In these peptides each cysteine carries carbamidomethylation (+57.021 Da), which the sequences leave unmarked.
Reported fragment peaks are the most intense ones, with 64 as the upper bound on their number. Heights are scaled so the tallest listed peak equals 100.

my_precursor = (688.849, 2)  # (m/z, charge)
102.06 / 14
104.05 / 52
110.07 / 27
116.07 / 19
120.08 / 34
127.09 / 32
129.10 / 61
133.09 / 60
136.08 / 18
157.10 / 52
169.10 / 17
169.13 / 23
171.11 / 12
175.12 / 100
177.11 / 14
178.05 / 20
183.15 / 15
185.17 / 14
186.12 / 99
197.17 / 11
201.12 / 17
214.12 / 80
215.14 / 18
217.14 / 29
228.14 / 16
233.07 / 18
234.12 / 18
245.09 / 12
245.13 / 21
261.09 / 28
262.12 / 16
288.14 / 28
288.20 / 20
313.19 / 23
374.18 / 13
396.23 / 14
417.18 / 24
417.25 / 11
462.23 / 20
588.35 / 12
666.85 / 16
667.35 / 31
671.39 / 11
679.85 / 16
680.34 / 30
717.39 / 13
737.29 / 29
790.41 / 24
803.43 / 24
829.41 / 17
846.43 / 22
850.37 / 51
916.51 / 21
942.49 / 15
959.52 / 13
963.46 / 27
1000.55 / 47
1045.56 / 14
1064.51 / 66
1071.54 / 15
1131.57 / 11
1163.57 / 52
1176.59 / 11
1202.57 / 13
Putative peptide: NVVTILCDTGER, probability 99%
Mods: only the fixed ones
Matched intensity: 36%
Backbone bonds with an ion: 7 of 11
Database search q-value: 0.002
Source protein: cysteine synthase (cysK, A0A0S4KXF1)
Location: 288-299
Measured neutral mass: 1375.683 Da
What each peak is: 175.12 -> y1, 186.12 -> a2, 214.12 -> b2, 1064.51 -> y9, 1163.57 -> y10, 850.37 -> y7, 737.29 -> y6, 963.46 -> y8, 417.18 -> y7-NH3++, 313.19 -> b3, 462.23 -> y4, 396.23 -> b4-H2O, 102.06 -> E immonium, 1202.57 -> b11

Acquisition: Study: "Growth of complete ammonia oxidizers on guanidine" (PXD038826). Source organism: Candidatus Nitrospira inopinata. Proteomics of the comammox bacterium Nitrospira inopinata grown on guanidine or ammonium as sole substrate. The design compares protein expression between the two substrate treatments, with replicate cultures. Enzyme: trypsin. Acquisition details: instrument Q Exactive HF, fragmentation HCD.